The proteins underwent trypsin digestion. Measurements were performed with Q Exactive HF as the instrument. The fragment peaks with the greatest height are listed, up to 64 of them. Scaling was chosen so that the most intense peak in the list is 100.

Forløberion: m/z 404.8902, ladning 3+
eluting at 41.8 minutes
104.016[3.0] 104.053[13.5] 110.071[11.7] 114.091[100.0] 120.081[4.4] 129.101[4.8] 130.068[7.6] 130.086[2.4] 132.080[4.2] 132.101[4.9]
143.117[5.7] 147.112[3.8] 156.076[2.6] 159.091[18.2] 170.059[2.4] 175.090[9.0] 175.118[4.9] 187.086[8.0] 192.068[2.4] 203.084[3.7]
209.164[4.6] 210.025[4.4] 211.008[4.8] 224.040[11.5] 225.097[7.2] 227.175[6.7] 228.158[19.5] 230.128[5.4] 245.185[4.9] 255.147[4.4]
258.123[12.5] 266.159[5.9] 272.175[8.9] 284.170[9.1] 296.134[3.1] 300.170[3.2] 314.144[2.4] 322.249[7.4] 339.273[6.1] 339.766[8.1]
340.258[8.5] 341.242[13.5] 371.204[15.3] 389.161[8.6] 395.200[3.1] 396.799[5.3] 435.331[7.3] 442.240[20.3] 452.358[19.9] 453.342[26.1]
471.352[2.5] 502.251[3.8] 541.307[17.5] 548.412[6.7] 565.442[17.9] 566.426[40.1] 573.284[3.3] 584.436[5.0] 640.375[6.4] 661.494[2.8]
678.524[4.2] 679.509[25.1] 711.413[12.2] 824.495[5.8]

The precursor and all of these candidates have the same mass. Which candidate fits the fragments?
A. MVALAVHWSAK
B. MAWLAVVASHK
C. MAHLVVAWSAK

B fits best.

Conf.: 99%
Annotation: 147.112 -> y1 +K; 284.170 -> y2 +H; 371.204 -> y3 +S; 442.240 -> y4 +A; 541.307 -> y5 +V; 640.375 -> y6 +V; 711.413 -> y7 +A; 824.495 -> y8 +L; 203.084 -> b2 +MA; 389.161 -> b3 +W; 502.251 -> b4 +L; 573.284 -> b5 +A; 129.101 -> y1-H2O; 130.086 -> y1-NH3; 266.159 -> y2-H2O; 175.090 -> a2; 296.134 -> internal ASH; 395.200 -> internal VASH; 104.053 -> immonium M; 110.071 -> immonium H; 159.091 -> immonium W